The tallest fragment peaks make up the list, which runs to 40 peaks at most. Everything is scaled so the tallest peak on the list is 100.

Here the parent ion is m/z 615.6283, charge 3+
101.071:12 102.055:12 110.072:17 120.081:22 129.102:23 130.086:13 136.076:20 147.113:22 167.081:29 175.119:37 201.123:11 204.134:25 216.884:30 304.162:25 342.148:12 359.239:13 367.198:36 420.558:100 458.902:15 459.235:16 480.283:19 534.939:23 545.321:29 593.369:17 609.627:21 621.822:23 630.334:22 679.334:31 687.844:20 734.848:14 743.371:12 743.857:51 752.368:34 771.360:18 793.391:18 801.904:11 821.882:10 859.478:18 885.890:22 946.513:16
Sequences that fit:
#1 [-17.0265]-QMVEDSQWLRREER [fairly high, 90%]
Mods: cyclisation to pyroglutamate on the N-terminus
Molecular formula: C77H121N25O26S
Explained intensity: 40%
Neutral mass: 1843.863 Da
Order not shown by the fragments: Q1-M2, S6-E12
Labelled peaks:
175.119 y1
304.162 y2
630.334 y9^2
687.844 y10^2
752.368 y11^2
801.904 y12^2
534.939 y12^3
342.148 b3
771.360 b12^2
621.822 y9-NH3^2
679.334 y10-NH3^2
743.857 y11-NH3^2
793.391 y12-NH3^2
609.627 precursor-H2O^3
101.071 imm. Q
102.055 imm. E

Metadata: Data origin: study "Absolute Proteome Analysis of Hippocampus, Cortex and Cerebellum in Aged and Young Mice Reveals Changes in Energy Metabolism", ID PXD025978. The sample under study is from Mus musculus. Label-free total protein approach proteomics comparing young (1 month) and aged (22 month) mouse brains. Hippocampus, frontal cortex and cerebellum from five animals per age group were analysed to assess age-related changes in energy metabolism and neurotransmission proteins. Conditions of this sample: strain: C57BL/10J; extract: SDS lysate, MED FASP LysC and trypsin digest. The digest was prepared with trypsin. Instrument: Q Exactive HF; fragmentation: HCD.